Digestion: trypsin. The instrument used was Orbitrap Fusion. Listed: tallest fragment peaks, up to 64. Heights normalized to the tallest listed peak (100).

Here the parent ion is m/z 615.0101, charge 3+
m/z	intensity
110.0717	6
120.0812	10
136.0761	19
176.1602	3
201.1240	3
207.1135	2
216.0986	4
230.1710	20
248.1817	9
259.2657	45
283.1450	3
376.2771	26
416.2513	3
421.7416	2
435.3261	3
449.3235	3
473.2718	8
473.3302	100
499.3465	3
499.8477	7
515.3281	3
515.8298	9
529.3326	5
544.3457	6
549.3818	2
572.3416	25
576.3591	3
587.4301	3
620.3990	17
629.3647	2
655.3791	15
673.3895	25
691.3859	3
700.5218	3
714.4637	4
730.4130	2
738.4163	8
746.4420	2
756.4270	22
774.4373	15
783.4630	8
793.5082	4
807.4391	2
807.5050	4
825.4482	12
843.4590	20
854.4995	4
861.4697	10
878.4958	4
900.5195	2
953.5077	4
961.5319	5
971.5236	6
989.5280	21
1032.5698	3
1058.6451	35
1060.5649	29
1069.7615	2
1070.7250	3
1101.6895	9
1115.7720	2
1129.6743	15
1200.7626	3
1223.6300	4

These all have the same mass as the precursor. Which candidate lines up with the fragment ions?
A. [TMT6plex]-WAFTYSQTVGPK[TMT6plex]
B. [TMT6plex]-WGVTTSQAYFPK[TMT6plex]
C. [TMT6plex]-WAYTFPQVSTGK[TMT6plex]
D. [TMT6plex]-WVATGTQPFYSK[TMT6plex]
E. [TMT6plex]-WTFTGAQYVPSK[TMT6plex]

B, which is [TMT6plex]-WGVTTSQAYFPK[TMT6plex]. Per candidate, the matched b and y ions number 3 for A, 14 for B, 2 for C, 3 for D and 2 for E.

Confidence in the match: very high, 99%
Assigned peaks: y2 (473.3302); b8 (1060.5649); y1 (376.2771); b4 (673.3895); b3 (572.3416); b5-H2O (756.4270); b7 (989.5280); b6-H2O (843.4590); cleaved tag (230.1710); Imm-Y (136.0761); y3 (620.3990); b5 (774.4373); b4-H2O (655.3791); Imm-F (120.0812); b6 (861.4697); y4 (783.4630); b2 (473.2718); a3 (544.3457); b7-H2O (971.5236); a7 (961.5319); int. SQ (216.0986); y5 (854.4995); b9 (1223.6300); a8 (1032.5698); int. VT (201.1240); b1 (416.2513); a5 (746.4420)